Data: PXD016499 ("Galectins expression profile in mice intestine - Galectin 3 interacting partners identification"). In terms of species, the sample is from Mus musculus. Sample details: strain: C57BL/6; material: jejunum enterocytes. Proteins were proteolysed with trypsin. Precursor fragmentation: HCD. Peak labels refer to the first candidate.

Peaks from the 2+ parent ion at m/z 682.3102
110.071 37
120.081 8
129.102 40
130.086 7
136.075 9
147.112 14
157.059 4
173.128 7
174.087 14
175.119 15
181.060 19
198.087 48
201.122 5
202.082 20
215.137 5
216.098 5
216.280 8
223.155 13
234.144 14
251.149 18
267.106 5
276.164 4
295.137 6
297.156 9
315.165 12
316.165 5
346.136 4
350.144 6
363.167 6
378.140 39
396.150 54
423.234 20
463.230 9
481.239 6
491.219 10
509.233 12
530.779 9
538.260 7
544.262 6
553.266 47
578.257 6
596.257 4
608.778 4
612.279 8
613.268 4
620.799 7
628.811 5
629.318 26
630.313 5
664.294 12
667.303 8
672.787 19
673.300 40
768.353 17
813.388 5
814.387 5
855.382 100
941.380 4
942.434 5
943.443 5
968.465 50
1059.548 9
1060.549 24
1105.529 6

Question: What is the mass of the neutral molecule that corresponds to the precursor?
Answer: By the relation M = (m/z − 1.00728) × 2, M is 1362.606 Da.

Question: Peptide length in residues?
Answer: 11 residues long.

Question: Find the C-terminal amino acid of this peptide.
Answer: R (arginine).

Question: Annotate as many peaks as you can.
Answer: 175.119 = y1 | 276.164 = y2 | 423.234 = y3 | 538.260 = y4 | 667.303 = y5 | 768.353 = y6 | 855.382 = y7 | 968.465 = y8 | 1105.529 = y9 | 553.266 = y9++ | 396.150 = b3 | 509.233 = b4 | 941.380 = b8 | 544.262 = y9-H2O++ | 608.778 = y10-H2O++ | 378.140 = b3-H2O | 491.219 = b4-H2O | 578.257 = b5-H2O | 481.239 = a4 | 673.300 = parent-H2O++ | 173.128 = internal LS-CO | 201.122 = internal LS | 223.155 = internal HL-CO | 251.149 = internal HL | 267.106 = internal EH | 110.071 = H immonium | 120.081 = F immonium

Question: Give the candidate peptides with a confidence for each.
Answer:
* EEHLSTEDFTR (firm, 99%)

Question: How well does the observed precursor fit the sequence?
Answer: The deviation from the calculated m/z of 682.3099 is +0.5 ppm.